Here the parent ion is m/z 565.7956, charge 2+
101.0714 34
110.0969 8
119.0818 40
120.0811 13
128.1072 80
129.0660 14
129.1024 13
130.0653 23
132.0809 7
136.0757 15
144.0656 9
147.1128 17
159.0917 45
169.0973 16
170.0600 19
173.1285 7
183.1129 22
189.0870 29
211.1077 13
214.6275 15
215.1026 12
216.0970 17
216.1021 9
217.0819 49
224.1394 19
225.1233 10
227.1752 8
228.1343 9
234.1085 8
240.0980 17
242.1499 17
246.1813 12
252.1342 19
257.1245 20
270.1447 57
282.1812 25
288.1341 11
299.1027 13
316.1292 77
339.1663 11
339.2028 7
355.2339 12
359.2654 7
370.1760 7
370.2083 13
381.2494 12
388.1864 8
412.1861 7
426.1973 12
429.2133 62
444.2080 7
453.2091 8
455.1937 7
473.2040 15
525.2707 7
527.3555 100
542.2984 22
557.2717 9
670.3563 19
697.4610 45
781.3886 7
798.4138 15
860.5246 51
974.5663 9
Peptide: WELLQQVNT (99%)
Modifications: none
Calculated mass: 1129.5768 Da
Observed mass: 1129.577 Da
Peak annotations: 101.07 is immonium Q | 159.09 is immonium W | 216.10 is y2-H2O | 217.08 is y2-NH3 | 234.11 is y2 | 288.13 is a2 | 316.13 is b2 | 355.23 is int LLQ | 370.21 is int LQQ | 429.21 is b3 | 444.21 is y4-NH3 | 542.30 is b4 | 670.36 is b5 | 781.39 is b6-NH3 | 798.41 is b6

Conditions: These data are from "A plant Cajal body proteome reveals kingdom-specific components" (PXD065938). The sample is from Nicotiana benthamiana. Experimental condition: material: leaf; extract: streptavidin-enriched biotinylated proteins; treatment: biotin labelling; method: Q Exactive HF, top7; pooled peak list. Digestion of the proteins employed trypsin. Where isotope peaks gave a fragment's charge, it was converted to its singly charged m/z.